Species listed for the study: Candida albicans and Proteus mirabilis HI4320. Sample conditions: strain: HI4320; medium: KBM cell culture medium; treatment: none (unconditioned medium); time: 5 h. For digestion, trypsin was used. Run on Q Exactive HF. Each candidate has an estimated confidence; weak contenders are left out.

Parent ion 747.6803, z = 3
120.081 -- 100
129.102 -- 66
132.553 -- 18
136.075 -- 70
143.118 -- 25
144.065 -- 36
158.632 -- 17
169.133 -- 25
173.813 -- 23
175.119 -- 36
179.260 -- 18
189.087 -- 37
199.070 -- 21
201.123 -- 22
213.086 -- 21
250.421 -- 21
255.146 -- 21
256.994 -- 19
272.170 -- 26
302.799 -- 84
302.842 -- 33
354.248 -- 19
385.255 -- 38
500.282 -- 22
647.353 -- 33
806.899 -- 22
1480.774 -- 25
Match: DTGTSVHFWPDSTYFDIPR, high
Mods: none
Mass error: +0.7 ppm
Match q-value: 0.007
Species: Proteus mirabilis
Observed mass: 2240.019 Da
Order not fixed by the main ion series: D1-Y14
Peak identities: immonium F at 120.081, immonium Y at 136.075, y1 at 175.119, a2 at 189.087, b2-H2O at 199.070, internal PD at 213.086, y2-NH3 at 255.146, y2 at 272.170, y3 at 385.255, y4 at 500.282, y5 at 647.353